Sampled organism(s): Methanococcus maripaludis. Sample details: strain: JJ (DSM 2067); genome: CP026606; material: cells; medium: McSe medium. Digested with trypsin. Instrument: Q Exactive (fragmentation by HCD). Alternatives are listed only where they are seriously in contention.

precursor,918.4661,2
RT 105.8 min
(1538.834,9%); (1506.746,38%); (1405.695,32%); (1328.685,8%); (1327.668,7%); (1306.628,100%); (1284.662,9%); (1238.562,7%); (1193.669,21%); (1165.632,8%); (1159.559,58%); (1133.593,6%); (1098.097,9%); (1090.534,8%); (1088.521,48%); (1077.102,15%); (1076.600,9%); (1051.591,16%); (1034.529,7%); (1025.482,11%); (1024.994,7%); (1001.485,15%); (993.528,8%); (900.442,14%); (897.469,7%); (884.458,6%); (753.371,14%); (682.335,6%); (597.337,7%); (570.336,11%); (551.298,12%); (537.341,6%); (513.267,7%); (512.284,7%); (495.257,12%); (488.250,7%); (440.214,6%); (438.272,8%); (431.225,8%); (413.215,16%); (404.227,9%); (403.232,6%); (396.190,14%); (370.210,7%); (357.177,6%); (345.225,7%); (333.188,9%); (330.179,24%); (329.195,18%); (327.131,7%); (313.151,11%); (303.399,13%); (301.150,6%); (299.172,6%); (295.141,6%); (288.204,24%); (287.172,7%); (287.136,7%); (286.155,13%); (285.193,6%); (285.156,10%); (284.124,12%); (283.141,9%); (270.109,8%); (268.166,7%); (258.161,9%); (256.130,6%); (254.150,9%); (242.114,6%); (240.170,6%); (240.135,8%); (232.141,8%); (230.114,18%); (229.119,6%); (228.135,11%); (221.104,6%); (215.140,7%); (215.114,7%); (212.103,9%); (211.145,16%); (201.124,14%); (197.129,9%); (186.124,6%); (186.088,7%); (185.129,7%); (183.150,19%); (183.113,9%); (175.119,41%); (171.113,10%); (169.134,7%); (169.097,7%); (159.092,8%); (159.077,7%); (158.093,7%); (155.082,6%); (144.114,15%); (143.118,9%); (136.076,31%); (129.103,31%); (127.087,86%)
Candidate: TGK(+43.01)TVFASTFAMFATGR
Estimated confidence: probable, 85%
Runners-up: (+43.01)-TGKTVFASTFAMFATGR (unlikely, 5%)
The peaks do not settle the modification site.
Modifications: carbamylation on K3; Elemental formula: C82H126N22O24S; Monoisotopic mass: 1834.9036 Da; Intensity explained: 40%; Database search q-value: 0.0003; Observed mass: 1834.918 Da; Order not fixed by the main ion series: T1-G2
Peak identities for the first candidate:
y1 175.119
y2 232.141
y3 333.188
y4 404.227
y5 551.298
y6 682.335
y7 753.371
y8 900.442
y9 1001.485
y10 1088.521
y11 1159.559
y12 1306.628
y13 1405.695
y14 1506.746
b2 159.077
b3 330.179
b4 431.225
y1-NH3 158.093
y2-NH3 215.114
b3-NH3 313.151
b4-H2O 413.215
b5-H2O 512.284
b5-NH3 513.267
a4 403.232
internal ATG-H2O 212.103
internal ATG 230.114